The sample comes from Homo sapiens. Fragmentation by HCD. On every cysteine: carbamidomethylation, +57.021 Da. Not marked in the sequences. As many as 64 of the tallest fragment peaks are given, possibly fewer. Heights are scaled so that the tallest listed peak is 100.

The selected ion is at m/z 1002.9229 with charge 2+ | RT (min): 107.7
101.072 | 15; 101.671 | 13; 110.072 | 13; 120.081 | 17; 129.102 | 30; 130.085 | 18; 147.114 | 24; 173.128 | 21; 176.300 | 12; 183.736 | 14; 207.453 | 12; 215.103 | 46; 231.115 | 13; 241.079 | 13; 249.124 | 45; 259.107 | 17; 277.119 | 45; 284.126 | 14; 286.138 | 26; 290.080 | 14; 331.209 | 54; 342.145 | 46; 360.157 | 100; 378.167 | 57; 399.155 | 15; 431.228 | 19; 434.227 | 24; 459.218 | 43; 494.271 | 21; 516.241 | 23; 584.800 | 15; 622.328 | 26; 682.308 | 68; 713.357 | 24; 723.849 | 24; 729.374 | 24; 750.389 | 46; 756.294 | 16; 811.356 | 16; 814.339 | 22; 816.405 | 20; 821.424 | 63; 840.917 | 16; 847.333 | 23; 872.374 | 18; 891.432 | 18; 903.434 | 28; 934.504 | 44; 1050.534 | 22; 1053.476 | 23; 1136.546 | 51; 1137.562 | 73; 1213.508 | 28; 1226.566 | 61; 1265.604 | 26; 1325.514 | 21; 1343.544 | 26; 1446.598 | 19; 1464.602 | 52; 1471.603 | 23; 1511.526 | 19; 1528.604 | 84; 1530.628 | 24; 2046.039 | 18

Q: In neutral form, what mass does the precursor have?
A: Taking the proton mass 1.00728 off the m/z and then multiplying by 2 gives 2003.831 Da.

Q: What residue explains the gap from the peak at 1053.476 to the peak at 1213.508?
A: Gap of 160.032 observed, consistent with residue mass 160.031 for cysteine (C) with carbamidomethylation.

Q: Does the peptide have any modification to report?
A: Yes, report oxidation on M13.

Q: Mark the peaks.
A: 360.157 -> b3-H2O, 1528.604 -> y13, 682.308 -> y6, 378.167 -> b3, 249.124 -> a2, 277.119 -> b2, 459.218 -> b4-H2O, 129.102 -> y1-H2O, 1213.508 -> y10, 286.138 -> internal VGE, 434.227 -> y4, 147.114 -> y1, 1053.476 -> y9, 516.241 -> b5-H2O, 1471.603 -> y12, 814.339 -> y14^2, 1325.514 -> y11-NH3, 130.085 -> y1-NH3, 120.081 -> imm. F, 259.107 -> b2-H2O, 811.356 -> y7, 756.294 -> y13-NH3^2

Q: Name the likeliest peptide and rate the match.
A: EFTVGEECELETM[Oxidation]TGEK
Estimated probability: 99%